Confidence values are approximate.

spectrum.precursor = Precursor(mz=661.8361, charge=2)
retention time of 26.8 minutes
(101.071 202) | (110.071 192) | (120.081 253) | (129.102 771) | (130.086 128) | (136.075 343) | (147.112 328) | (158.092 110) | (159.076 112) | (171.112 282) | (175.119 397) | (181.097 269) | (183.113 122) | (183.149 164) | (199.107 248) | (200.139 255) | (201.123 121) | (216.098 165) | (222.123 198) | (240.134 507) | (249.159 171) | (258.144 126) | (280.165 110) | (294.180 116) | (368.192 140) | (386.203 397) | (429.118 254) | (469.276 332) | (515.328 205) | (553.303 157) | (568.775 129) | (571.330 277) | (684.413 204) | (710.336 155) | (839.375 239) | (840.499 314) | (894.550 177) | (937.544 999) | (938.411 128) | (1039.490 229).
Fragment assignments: 147.112 is y(1), 571.330 is y(5), 684.413 is y(6), 894.550 is y(8), 429.118 is b(4), 129.102 is y(1)-18, 130.086 is y(1)-17, 553.303 is y(10)-17^2
Best match: C[Pyro-carbamidomethyl]GNNPLIGRPNK, probability 35%; else something unlisted, probability 65%
Measured neutral mass: 1321.658 Da

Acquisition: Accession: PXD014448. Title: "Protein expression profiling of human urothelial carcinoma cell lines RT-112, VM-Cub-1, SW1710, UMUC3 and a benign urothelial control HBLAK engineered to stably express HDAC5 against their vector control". The specimen is from Homo sapiens. Sample conditions: strain: UM-UC-3; material: cultured cells; genotype: HDAC5 overexpression (lentiviral); health: urothelial carcinoma; medium: DMEM GlutaMAX with 10% fetal calf serum. The digestion used trypsin. Recorded with HCD fragmentation (instrument: Q Exactive).